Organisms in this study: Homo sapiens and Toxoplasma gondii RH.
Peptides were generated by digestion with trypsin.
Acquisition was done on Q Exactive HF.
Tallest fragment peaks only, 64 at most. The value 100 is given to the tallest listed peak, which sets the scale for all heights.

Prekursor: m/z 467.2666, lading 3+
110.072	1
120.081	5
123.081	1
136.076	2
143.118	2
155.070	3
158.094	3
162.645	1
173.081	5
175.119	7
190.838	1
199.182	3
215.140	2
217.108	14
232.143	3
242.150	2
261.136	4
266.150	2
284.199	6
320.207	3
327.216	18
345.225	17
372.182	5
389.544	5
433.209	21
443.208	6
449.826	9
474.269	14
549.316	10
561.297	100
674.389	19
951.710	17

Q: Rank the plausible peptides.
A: LGIIEEAISELGR
Confidence: 0.99
Lower-ranked matches: none in contention

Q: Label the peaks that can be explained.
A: 175.119: y(1)+, 232.143: y(2)+, 345.225: y(3)+, 474.269: y(4)+, 561.297: y(5)+, 674.389: y(6)+, 284.199: b(3)+, 158.094: y(1)-NH3+, 327.216: y(3)-H2O+, 143.118: a(2)+

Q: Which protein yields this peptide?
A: Dihydropteroate synthase (BN1205_074700, B6KBG5, Toxoplasma gondii), residues 111 to 123.

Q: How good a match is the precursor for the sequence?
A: Calculated m/z 467.2646 implies an error of +4.4 ppm.

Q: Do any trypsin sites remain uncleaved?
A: No, none.